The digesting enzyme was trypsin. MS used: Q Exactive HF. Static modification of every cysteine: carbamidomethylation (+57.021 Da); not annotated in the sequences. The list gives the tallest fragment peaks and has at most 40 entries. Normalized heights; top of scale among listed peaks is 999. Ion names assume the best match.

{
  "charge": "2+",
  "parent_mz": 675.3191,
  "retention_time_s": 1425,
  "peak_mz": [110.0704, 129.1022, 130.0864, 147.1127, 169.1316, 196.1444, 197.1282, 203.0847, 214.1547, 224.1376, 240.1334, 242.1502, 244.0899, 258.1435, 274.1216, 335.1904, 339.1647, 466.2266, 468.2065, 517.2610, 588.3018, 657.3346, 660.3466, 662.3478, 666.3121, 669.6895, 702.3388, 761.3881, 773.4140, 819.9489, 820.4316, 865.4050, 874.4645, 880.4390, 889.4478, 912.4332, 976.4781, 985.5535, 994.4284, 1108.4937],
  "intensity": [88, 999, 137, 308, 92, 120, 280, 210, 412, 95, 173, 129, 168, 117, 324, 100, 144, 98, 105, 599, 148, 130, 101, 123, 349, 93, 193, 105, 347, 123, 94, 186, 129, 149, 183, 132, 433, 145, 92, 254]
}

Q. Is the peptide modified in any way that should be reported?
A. Negative.

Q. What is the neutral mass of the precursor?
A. The value is 1348.624 Da, the product of (m/z − 1.00728) and 2.

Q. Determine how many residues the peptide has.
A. Length: 12 residues.

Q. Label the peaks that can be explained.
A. 147.11 is y(1), 517.26 is y(5), 588.30 is y(6), 702.34 is y(7), 865.41 is y(8), 1108.49 is y(10), 242.15 is b(2), 129.10 is y(1)-H2O, 130.09 is y(1)-NH3, 258.14 is y(2)-H2O, 224.14 is b(2)-H2O, 339.16 is b(3)-NH3, 468.21 is b(4)-NH3, 912.43 is b(8)-H2O, 214.15 is a(2), 666.31 is prec-H2O 2+

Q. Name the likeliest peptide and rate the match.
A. {"QINEYNAPGSEK": "confident, 99%"}

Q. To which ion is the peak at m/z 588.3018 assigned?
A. For m/z 588.3018, the assignment is y(6): the last 6 residues (APGSEK), charge 1+.

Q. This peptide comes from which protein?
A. Chromatin-remodeling complex ATPase chain Iswi (A0A7M7T655), residues 507 to 518.

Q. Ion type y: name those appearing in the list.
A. y1, y5, y6, y7, y8 and y10.

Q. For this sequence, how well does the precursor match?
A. Error -1.7 ppm vs. calculated m/z 675.3202.